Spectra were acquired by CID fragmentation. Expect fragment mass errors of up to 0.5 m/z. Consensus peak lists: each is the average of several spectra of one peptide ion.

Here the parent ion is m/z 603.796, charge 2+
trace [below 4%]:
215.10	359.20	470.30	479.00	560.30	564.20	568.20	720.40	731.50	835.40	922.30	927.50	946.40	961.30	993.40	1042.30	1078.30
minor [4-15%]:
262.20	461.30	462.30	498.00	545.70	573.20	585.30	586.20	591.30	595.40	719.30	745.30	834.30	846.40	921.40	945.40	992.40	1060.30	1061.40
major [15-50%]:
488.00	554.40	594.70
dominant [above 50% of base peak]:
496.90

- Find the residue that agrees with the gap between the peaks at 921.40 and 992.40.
  The difference is 71.00, which corresponds to alanine (A), residue mass 71.04.

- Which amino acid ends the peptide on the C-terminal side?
  K (lysine).

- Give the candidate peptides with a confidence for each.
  {"VDASDKETVDK": 0.99}

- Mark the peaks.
    262.20 y2
  462.30 y4
  591.30 y5
  719.30 y6
  834.30 y7
  921.40 y8
  461.30 y8²⁺
  992.40 y9
  496.90 y9²⁺
  554.40 y10²⁺
  215.10 b2
  745.30 b7
  846.40 b8
  945.40 b9
  1060.30 b10
  573.20 y5-H2O
  470.30 b5-H2O
  927.50 b9-H2O
  1042.30 b10-H2O
  488.00 b5 or y9-H2O²⁺
  594.70 precursor-H2O²⁺
  720.40 y6+i
  835.40 y7+i
  922.30 y8+i
  946.40 b9+i
  993.40 y9+i
  1061.40 b10+i

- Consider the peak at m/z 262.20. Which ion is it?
  At m/z 262.20 the ion is y2, which denotes the last 2 residues (DK), charge 1+.

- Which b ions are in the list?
  b2, b7, b8, b9 and b10.